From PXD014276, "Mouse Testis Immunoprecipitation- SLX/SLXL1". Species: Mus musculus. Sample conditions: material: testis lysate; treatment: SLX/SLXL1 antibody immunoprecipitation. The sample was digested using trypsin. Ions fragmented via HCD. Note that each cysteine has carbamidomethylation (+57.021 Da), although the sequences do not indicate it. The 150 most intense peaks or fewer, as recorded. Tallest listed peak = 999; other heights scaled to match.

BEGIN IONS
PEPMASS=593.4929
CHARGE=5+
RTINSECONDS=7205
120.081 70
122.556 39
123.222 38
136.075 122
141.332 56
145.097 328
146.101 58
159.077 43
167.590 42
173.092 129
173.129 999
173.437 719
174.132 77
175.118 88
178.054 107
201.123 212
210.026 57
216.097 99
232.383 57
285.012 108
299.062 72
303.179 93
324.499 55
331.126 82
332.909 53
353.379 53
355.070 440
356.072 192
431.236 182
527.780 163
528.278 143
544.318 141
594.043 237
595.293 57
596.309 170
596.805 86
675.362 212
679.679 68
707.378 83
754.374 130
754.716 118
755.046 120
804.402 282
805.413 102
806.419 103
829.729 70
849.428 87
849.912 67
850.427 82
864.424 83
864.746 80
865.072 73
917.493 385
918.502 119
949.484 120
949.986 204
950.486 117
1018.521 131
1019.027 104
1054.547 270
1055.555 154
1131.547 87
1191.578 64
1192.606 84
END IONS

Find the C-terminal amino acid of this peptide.
Arginine (R).

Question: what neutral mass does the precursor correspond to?
2962.428 Da, calculated as (m/z − 1.00728) × 5.

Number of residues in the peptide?
The peptide is 25 residues long.

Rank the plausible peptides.
SLTASQDPEHSLTEYIHHLEMIQQR 99%

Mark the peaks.
y1 175.12 | y2 303.18 | y3 431.24 | y4 544.32 | y5 675.36 | y6 804.40 | y7 917.49 | y8 1054.55 | y8 2+ 527.78 | y9 2+ 596.31 | y13 2+ 849.43 | y15 2+ 949.48 | y18 3+ 754.37 | y21 3+ 864.42 | b2 201.12 | a2 173.13 | int TA-CO 145.10 | int AS 159.08 | int TA 173.09 | int SQ 216.10 | int SQD 331.13 | Y immonium 136.08 | int TA-CO isotope 146.10 | a2 isotope 174.13 | y8 2+ isotope 528.28 | y9 2+ isotope 596.81 | y6 isotope 805.41 | y6 2nd isotope 806.42 | y7 isotope 918.50 | y15 2+ isotope 949.99 | y15 2+ 2nd isotope 950.49 | y8 isotope 1055.56

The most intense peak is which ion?
The ion at m/z 173.129 is a2, corresponding to the first 2 residues (SL), charge 1+, minus CO.

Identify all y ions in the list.
y1, y2, y3, y4, y5, y6, y7, y8, y9, y13, y15, y18 and y21.

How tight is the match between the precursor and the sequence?
That is an error of +1.3 ppm, since the calculated m/z is 593.4921.

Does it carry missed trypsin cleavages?
None were missed.